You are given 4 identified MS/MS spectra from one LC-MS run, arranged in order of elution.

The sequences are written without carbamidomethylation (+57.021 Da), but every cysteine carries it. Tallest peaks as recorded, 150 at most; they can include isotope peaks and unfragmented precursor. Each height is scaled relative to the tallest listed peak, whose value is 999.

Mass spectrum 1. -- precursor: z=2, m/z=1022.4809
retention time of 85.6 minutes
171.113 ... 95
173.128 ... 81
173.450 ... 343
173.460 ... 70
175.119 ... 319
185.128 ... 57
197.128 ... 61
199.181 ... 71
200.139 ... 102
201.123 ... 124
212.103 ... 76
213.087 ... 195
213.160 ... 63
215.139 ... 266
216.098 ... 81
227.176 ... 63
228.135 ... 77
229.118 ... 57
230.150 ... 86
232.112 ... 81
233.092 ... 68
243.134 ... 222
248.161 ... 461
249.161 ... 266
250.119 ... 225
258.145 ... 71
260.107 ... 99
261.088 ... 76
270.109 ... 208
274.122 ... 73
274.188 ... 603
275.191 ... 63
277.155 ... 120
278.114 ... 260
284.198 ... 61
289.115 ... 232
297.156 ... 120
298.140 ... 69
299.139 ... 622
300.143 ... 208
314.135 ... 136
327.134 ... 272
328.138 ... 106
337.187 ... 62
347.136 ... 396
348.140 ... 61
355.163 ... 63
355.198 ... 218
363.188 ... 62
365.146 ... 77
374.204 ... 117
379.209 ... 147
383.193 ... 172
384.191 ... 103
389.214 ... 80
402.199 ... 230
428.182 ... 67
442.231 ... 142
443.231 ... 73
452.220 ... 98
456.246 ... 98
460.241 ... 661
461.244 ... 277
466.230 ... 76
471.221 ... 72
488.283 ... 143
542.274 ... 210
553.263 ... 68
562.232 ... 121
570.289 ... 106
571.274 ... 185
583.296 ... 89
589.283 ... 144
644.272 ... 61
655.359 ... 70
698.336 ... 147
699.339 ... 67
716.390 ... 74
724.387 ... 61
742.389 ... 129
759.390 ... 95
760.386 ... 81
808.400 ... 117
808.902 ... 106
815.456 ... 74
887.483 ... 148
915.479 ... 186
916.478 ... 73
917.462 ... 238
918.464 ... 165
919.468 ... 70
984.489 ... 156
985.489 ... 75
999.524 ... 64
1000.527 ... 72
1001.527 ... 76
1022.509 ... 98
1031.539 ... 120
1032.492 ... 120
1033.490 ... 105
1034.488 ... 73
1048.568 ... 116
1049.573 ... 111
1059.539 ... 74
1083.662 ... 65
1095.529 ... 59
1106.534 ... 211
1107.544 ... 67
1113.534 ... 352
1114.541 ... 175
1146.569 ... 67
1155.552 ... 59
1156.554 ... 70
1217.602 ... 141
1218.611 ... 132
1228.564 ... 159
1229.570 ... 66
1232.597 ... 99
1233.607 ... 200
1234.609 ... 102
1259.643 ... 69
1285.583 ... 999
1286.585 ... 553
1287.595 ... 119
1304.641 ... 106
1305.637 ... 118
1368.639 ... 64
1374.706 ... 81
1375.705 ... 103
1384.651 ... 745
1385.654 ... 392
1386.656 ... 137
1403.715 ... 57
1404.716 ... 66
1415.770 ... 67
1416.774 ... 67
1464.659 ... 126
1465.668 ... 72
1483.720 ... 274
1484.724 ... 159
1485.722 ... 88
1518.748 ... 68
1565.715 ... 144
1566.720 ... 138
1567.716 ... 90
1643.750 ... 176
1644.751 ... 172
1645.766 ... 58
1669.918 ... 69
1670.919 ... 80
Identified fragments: 175.119 (y1) | 274.188 (y2) | 389.214 (y3) | 488.283 (y4) | 716.390 (y6) | 815.456 (y7) | 1031.539 (y9) | 1217.602 (y11) | 1304.641 (y12) | 1464.659 (y13) | 1565.715 (y14) | 278.114 (b2) | 365.146 (b3) | 260.107 (b2-H2O) | 261.088 (b2-NH3) | 347.136 (b3-H2O) | 250.119 (a2) | 275.191 (y2 M+1) | 348.140 (b3-H2O M+1) | 1218.611 (y11 M+1) | 1305.637 (y12 M+1) | 1465.668 (y13 M+1) | 1566.720 (y14 M+1) | 1567.716 (y14 M+2)
Candidate: NYSITCSGESEVLDVDVR picked at isotope +1 (highly likely, 90%)
Backbone bonds with an ion: 13 of 17; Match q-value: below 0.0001; Measured neutral mass: 2042.947 Da (M+1 peak)

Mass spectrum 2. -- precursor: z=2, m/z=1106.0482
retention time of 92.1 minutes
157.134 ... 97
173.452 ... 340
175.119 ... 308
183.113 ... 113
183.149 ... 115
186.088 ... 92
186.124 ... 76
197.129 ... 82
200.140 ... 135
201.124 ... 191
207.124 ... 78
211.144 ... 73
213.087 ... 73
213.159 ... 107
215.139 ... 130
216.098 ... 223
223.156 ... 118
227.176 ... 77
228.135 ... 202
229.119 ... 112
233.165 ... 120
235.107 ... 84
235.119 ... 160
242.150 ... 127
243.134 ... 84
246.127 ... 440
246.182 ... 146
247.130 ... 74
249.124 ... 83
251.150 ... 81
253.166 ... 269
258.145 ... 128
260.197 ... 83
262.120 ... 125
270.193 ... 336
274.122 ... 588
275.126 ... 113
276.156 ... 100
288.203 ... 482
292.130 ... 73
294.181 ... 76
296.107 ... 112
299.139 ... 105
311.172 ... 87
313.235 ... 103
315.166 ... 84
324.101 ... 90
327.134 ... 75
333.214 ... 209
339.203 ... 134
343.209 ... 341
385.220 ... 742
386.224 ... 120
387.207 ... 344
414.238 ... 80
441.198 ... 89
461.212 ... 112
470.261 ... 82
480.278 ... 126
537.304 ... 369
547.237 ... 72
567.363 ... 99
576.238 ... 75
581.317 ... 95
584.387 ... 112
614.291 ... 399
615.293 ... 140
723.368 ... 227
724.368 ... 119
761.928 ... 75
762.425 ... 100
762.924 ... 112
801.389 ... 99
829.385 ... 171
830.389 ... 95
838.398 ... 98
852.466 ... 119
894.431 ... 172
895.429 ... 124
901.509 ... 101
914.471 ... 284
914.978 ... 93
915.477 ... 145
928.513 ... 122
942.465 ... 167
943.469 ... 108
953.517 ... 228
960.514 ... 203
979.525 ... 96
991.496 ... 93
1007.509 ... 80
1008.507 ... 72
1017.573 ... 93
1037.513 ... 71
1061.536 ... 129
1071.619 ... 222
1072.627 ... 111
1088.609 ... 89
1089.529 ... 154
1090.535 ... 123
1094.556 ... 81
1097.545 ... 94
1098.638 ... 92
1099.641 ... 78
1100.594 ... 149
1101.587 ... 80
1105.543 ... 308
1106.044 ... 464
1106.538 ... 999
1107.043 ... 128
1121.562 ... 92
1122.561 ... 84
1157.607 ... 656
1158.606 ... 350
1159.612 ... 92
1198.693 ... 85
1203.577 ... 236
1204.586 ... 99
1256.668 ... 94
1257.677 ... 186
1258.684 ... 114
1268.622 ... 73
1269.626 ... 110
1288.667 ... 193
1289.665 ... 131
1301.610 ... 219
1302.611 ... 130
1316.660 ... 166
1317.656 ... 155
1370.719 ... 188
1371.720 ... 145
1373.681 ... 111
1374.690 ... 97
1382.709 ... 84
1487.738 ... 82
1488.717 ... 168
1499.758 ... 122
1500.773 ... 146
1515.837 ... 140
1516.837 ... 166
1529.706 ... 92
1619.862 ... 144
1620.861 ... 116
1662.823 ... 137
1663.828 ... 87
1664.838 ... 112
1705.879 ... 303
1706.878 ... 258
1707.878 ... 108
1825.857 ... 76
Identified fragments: 246.182 (y2) | 333.214 (y3) | 480.278 (y4) | 537.304 (y5) | 723.368 (y7) | 894.431 (y9) | 1007.509 (y10) | 1121.562 (y11) | 1268.622 (y12) | 270.193 (b2) | 385.220 (b3) | 614.291 (b6) | 829.385 (b8) | 942.465 (b9) | 1089.529 (b10) | 1203.577 (b11) | 1316.660 (b12) | 1373.681 (b13) | 1487.738 (b14) | 253.166 (b2-NH3) | 801.389 (a8) | 914.471 (a9) | 1061.536 (a10) | 1288.667 (a12) | 1105.543 (precursor++) | 292.130 (internal-GFS) | 386.224 (b3 M+1) | 615.293 (b6 M+1) | 724.368 (y7 M+1) | 830.389 (b8 M+1) | 895.429 (y9 M+1) | 915.477 (a9 M+1) | 943.469 (b9 M+1) | 1008.507 (y10 M+1) | 1090.535 (b10 M+1) | 1106.044 (precursor++ M+1) | 1106.538 (precursor++ M+2) | 1107.043 (precursor++ M+3) | 1122.561 (y11 M+1) | 1204.586 (b11 M+1) | 1269.626 (y12 M+1) | 1289.665 (a12 M+1) | 1317.656 (b12 M+1) | 1374.690 (b13 M+1)
Candidate: LRDGGDSQIFNLGNGEGFSVK picked at isotope +1 (highly likely, 95%)
Backbone bonds with an ion: 14 of 20; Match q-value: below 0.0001; Measured neutral mass: 2210.082 Da (M+1 peak)

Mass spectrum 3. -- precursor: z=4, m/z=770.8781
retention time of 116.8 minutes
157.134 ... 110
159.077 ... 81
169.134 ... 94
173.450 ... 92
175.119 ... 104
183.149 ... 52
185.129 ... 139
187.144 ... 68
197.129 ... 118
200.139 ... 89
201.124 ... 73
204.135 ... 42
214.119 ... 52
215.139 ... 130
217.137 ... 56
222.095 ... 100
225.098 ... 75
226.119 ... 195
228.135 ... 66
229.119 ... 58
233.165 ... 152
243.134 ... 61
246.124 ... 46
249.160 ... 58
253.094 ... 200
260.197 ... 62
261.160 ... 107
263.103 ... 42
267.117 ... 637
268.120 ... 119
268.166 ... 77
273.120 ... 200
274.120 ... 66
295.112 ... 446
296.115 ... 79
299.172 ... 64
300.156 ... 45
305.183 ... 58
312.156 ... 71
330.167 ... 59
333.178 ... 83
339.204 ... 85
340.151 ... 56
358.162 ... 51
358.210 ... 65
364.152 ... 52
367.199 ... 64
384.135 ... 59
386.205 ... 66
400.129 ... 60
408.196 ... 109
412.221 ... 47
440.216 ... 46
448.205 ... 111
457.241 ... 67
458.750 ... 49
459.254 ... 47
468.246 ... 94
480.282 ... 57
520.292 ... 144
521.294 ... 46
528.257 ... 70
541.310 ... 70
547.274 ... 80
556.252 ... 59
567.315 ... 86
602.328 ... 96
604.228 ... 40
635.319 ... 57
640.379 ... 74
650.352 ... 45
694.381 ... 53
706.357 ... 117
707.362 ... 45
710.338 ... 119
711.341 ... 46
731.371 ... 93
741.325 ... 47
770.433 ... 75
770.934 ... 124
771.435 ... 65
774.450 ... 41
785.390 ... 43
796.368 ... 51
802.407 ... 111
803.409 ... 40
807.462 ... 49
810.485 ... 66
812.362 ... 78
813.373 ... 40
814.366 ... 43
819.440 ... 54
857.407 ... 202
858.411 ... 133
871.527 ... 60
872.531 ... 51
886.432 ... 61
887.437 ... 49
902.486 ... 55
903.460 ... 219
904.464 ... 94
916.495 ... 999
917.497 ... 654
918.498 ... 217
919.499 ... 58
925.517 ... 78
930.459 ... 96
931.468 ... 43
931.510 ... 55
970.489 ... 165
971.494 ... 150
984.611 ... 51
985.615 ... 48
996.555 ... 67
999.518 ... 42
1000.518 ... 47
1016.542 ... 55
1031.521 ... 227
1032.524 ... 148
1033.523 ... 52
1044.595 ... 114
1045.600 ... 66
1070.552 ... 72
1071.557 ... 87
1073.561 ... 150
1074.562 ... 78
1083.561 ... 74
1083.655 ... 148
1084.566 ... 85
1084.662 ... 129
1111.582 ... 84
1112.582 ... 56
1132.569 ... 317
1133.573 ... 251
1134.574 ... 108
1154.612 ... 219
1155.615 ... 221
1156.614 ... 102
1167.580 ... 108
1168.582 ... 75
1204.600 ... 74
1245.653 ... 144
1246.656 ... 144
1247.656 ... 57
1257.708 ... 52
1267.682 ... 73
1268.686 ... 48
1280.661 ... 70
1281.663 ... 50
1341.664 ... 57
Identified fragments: 175.119 (y1) | 602.328 (y5) | 731.371 (y6) | 802.407 (y7) | 903.460 (y8) | 1016.542 (y9) | 1073.561 (y10) | 1204.600 (y11) | 1341.664 (y12) | 253.094 (b2) | 400.129 (b3) | 741.325 (b6) | 812.362 (b7) | 886.432 (y8-NH3) | 999.518 (y9-NH3) | 225.098 (a2) | 803.409 (y7 M+1) | 813.373 (b7 M+1) | 887.437 (y8-NH3 M+1) | 904.464 (y8 M+1) | 1000.518 (y9-NH3 M+1) | 1074.562 (y10 M+1)
Candidate: DHM[+15.9949]ILDALTDAYHNIHMGITAENIAER (highly likely, 90%)
Backbone bonds with an ion: 13 of 26; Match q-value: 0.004; Measured neutral mass: 3079.483 Da

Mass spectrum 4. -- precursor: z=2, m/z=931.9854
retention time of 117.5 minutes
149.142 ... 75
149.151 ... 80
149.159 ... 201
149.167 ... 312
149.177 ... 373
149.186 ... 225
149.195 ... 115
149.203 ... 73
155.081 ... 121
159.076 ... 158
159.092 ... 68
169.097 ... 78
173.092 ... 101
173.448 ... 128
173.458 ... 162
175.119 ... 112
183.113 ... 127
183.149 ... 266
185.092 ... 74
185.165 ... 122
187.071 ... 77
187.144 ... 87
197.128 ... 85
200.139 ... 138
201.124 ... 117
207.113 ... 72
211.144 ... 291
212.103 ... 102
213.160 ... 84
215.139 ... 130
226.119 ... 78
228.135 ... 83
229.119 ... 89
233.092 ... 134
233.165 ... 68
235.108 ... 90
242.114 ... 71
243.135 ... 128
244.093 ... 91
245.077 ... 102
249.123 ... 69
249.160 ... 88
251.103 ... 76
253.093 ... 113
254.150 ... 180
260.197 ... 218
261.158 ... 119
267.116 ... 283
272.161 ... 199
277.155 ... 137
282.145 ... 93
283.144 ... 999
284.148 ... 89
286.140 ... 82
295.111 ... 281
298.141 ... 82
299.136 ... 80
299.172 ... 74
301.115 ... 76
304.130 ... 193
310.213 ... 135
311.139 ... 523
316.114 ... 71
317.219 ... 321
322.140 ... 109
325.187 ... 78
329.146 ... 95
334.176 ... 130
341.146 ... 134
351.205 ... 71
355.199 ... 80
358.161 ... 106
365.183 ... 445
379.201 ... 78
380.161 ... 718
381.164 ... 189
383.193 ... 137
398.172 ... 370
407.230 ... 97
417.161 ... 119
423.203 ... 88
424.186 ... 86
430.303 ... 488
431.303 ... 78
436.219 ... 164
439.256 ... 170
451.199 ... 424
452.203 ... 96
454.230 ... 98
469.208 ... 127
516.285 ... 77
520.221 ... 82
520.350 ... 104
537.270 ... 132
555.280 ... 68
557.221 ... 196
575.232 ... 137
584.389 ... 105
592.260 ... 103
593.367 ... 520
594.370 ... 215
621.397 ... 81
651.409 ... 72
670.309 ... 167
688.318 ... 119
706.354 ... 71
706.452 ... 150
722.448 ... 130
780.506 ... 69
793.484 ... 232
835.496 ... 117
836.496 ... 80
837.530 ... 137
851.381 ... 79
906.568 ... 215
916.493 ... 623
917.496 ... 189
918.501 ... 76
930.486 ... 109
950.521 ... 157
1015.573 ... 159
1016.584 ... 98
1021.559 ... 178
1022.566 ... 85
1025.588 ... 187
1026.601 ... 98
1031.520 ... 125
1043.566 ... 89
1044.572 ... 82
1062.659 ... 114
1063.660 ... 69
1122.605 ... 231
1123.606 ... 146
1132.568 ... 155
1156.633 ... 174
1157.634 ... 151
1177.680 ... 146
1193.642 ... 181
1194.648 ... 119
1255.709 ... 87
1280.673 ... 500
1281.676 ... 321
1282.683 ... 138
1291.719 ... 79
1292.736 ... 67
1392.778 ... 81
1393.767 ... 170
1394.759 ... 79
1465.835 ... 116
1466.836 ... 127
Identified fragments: 260.197 (y2) | 317.219 (y3) | 430.303 (y4) | 593.367 (y5) | 706.452 (y6) | 835.496 (y7) | 950.521 (y8) | 1021.559 (y9) | 1122.605 (y10) | 1193.642 (y11) | 1280.673 (y12) | 1393.767 (y13) | 311.139 (b2) | 398.172 (b3) | 469.208 (b4) | 380.161 (b3-H2O) | 451.199 (b4-H2O) | 283.144 (a2) | 254.150 (internal-SAI-H2O) | 272.161 (internal-SAI) | 304.130 (internal-YSA-H2O) | 316.114 (internal-ADE) | 322.140 (internal-YSA) | 334.176 (internal-YLG) | 358.161 (internal-DEI) | 417.161 (internal-TADE) | 284.148 (a2 M+1) | 381.164 (b3-H2O M+1) | 431.303 (y4 M+1) | 452.203 (b4-H2O M+1) | 594.370 (y5 M+1) | 836.496 (y7 M+1) | 1022.566 (y9 M+1) | 1123.606 (y10 M+1) | 1194.648 (y11 M+1) | 1281.676 (y12 M+1) | 1282.683 (y12 M+2) | 1394.759 (y13 M+1)
Candidate: FYSAISATADEIYLGLK picked at isotope +1 (almost certain, 99%)
Backbone bonds with an ion: 14 of 16; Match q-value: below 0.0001; Measured neutral mass: 1861.956 Da (M+1 peak)

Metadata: Material from Fusobacterium nucleatum subsp. nucleatum ATCC 23726 was analysed. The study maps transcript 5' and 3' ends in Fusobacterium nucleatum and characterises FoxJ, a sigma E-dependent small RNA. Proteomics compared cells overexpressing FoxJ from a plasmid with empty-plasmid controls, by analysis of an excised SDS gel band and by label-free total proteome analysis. Sample conditions: strain: ATCC 23726; material: cells; genome: NZ_CP028109.1. The proteins were cleaved with trypsin. Acquisition: HCD on Orbitrap Fusion.